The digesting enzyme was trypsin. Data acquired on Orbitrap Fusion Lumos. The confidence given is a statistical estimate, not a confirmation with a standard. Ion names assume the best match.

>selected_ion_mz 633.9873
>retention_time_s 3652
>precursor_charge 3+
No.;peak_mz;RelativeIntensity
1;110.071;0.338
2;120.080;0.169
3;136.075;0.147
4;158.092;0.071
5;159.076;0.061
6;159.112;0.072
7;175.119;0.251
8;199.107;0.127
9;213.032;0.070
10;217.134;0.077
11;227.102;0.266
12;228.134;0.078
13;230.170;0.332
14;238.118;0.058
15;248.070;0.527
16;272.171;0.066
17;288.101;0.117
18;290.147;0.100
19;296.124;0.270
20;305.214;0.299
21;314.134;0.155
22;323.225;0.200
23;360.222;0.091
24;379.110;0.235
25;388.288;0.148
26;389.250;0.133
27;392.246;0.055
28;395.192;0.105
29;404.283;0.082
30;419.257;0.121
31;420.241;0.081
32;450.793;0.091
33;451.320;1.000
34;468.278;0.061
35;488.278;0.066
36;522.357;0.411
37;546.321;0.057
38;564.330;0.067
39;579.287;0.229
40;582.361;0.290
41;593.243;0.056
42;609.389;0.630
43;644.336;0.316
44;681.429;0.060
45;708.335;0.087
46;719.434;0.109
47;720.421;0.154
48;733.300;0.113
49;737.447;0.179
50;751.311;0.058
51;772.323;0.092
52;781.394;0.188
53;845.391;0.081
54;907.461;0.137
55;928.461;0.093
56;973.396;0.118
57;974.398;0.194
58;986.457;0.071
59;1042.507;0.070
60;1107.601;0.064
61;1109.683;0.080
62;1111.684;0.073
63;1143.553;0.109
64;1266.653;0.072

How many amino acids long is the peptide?
It contains 15 residues.

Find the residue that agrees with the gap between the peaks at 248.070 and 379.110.
The interval measures 131.040 and matches methionine (M), residue mass 131.040.

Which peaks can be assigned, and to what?
451.320  y1
609.389  y3
248.070  b2
522.357  y2
305.214  cleaved tag
296.124  PES-H2O internal
379.110  b3
737.447  y4
314.134  PES internal
720.421  y4-NH3
733.300  b7-H2O
719.434  y4-H2O
360.222  y4-H2O²⁺
751.311  b7
593.243  b5

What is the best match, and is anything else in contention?
1. SC(+57.02)MLTGTPESVQSAK(+304.21)	0.99

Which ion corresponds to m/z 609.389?
Assignment for m/z 609.389: y3, i.e. the last 3 residues (SAK), charge 1+.

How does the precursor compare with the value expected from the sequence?
Against the calculated m/z of 633.9874, the error is -0.1 ppm.